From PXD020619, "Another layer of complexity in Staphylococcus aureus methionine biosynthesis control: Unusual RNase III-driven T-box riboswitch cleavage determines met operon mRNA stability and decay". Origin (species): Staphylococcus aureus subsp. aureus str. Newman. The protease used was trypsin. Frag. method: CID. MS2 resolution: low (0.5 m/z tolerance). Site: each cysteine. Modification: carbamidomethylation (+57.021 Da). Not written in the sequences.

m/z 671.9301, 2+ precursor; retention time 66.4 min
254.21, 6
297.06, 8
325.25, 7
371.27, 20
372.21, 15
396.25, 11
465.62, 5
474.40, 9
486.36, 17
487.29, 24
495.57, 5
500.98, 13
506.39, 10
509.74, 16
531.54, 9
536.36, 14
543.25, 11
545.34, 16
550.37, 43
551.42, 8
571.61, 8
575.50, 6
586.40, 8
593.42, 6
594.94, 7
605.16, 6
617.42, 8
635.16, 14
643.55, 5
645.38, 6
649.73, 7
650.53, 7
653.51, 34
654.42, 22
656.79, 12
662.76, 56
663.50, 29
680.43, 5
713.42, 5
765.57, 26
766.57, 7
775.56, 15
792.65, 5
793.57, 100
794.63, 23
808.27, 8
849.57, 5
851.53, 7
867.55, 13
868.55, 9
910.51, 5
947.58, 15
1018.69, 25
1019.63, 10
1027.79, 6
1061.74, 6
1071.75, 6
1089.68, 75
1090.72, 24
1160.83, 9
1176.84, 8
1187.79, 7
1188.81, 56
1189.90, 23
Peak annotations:
y2 254.21
y3 325.25
y4 396.25
y6 550.37
y12 1176.84
b4 506.39
b5 593.42
b6 680.43
b7 793.57
b9 947.58
b9^2 474.40
b10 1018.69
b11 1089.68
b11^2 545.34
b12 1188.81
b12^2 594.94
y7-H2O 645.38
b5-H2O 575.50
b7-H2O 775.56
b11-H2O 1071.75
a7 765.57
a11 1061.74
a12 1160.83
parent-H2O^2 662.76
y6 M+1 551.42
b7 M+1 794.63
b10 M+1 1019.63
b11 M+1 1090.72
b12 M+1 1189.90
Top hit: R[Label:13C(6)15N(4)]ILLSSLPGAAVK[Label:13C(6)15N(2)]
Reliability: very strong
Also possible: n/a
Molecular formula: C48[13C]12H109N11[15N]6O16
Theoretical neutral mass: 1341.8463 Da
Precursor mass error: -0.5 ppm
Backbone bonds with an ion: 9 of 12
Protein: DNA-directed RNA polymerase subunit alpha (rpoA, A6QJ66)
Protein positions: 42-54
Taxon: Staphylococcus aureus
Measured neutral mass: 1341.846 Da
Order not shown by the fragments: P8-G9